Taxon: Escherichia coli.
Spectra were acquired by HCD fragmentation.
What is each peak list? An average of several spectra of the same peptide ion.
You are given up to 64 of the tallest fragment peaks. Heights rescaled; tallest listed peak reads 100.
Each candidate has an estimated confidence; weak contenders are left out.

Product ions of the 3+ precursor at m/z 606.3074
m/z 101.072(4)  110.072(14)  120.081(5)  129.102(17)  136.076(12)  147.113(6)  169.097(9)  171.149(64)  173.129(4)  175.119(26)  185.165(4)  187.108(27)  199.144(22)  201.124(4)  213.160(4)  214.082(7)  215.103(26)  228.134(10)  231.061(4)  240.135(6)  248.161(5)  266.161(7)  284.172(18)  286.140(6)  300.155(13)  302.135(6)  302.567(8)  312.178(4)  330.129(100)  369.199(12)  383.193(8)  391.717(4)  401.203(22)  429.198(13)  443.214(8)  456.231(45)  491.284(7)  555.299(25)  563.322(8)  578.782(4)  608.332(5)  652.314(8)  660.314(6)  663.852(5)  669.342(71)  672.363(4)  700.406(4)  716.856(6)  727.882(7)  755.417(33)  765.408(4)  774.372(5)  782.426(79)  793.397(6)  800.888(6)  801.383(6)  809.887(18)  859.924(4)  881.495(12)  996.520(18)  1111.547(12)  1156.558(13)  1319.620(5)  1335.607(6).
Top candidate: VVADLYGSEKENIDHK, probability 0.90
Chemical formula: C79H125N21O28; Monoisotopic mass: 1815.9003 Da; Cleavages seen: 7 of 15; Stretches of unproven order: G7-D14
Identified fragments:
171.149  a(2)
199.144  b(2)
284.172  y(2)
809.887  y(14)^2+
129.102  y(1)-H2O
110.072  immonium H
1156.558  y(10)
300.155  int ADL
136.076  immonium Y
266.161  y(2)-H2O
801.383  y(14)-NH3^2+
660.314  y(11)^2+
147.113  y(1)
716.856  y(12)^2+
286.140  int VAD
800.888  y(14)-H2O^2+
774.372  y(13)^2+
1319.620  y(11)
578.782  y(10)^2+